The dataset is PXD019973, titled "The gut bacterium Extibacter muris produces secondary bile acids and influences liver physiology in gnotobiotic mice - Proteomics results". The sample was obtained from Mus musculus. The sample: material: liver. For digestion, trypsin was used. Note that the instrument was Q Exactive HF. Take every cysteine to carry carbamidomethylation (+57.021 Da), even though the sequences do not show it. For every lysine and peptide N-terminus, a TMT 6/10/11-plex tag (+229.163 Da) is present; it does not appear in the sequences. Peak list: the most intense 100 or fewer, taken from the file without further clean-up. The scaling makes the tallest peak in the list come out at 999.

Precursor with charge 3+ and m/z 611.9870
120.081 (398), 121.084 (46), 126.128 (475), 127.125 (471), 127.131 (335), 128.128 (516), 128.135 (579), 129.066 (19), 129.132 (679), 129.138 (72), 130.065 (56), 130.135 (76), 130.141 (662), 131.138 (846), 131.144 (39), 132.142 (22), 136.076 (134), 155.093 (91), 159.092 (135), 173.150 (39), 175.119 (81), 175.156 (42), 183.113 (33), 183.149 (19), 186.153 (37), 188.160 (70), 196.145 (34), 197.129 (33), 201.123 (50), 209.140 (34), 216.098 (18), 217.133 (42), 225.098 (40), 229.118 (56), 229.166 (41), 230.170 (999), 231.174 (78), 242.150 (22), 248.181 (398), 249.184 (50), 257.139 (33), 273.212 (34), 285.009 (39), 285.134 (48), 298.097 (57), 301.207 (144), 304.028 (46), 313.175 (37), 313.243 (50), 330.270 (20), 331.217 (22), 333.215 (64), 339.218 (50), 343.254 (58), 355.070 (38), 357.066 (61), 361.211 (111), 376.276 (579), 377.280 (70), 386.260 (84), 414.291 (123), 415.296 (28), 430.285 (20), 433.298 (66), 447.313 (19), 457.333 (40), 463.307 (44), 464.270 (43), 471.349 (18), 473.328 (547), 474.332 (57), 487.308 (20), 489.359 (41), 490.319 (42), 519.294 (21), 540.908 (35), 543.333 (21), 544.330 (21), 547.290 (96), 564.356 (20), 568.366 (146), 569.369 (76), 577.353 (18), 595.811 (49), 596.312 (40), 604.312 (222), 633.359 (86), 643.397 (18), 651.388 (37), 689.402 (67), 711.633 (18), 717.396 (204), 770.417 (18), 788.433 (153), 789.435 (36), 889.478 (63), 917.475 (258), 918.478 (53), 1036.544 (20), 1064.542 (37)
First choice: MWGLAEFHCPK (confidence 99%)
PTMs: only the fixed ones; Intensity explained: 74%; Bond coverage: 10 of 10; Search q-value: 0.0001; Protein match: Shiftless antiviral inhibitor of ribosomal frameshifting protein homolog (Shfl, Q8CAK3); Species: Mus musculus; Precursor neutral mass: 1832.939 Da; Stretches of unproven order: none
Peak labels: 376.276 [y1] | 473.328 [y2] | 633.359 [y3] | 770.417 [y4] | 361.211 [b1] | 547.290 [b2] | 604.312 [b3] | 717.396 [b4] | 788.433 [b5] | 917.475 [b6] | 1064.542 [b7] | 333.215 [a1] | 519.294 [a2] | 689.402 [a4] | 889.478 [a6] | 1036.544 [a7] | 242.150 [int(GLA)] | 120.081 [imm(F)] | 159.092 [imm(W)] | 230.170 [whole tag] | 126.128 [reporter] | 127.125 [reporter] | 127.131 [reporter] | 128.128 [reporter] | 128.135 [reporter] | 129.132 [reporter] | 129.138 [reporter] | 130.135 [reporter] | 130.141 [reporter] | 131.138 [reporter] | 131.144 [reporter] | 121.084 [imm(F) M+1] | 132.142 [reporter M+1] | 231.174 [whole tag M+1] | 377.280 [y1 M+1] | 474.332 [y2 M+1] | 789.435 [b5 M+1] | 918.478 [b6 M+1]